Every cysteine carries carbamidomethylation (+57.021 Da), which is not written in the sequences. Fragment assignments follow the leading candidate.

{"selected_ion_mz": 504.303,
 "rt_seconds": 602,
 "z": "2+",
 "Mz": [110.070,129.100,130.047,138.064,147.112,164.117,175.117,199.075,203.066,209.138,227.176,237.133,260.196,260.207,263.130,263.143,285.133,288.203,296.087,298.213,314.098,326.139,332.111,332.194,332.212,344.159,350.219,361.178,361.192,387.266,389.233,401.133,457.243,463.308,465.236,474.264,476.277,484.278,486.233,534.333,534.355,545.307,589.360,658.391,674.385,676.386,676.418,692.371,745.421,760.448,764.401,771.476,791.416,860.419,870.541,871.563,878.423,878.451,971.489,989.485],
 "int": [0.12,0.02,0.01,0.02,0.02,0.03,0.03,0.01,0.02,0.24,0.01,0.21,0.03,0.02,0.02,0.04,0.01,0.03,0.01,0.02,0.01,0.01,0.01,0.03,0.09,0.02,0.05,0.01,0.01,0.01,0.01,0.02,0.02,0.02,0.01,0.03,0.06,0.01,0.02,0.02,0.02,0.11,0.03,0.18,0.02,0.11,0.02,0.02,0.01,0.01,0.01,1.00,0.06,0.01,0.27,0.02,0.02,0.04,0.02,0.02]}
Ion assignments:
y1 175.117
y3 361.178
y4 474.264
y5 545.307
y6 658.391
y7 771.476
y8 870.541
b2 237.133
b3 350.219
b4 463.308
b5 534.333
y3-NH3 344.159
y4-NH3 457.243
b3-H2O 332.212
a2 209.138
int. LL 227.176
int. LLA 298.213
Imm-H 110.070
Match: HVLLALGER
Estimated confidence: 0.99
Formula: C45H78N14O12
Theoretical neutral mass: 1006.5924 Da
Bonds covered: 7 of 8
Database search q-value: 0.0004
From protein: EF-hand domain-containing protein (A0A0K0E289)
Taxon: Strongyloides stercoralis
Neutral mass: 1006.591 Da

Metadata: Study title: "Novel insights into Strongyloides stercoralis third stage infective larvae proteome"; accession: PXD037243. Sample species: Strongyloides stercoralis. Cleaved with trypsin. Instrument: TripleTOF 5600.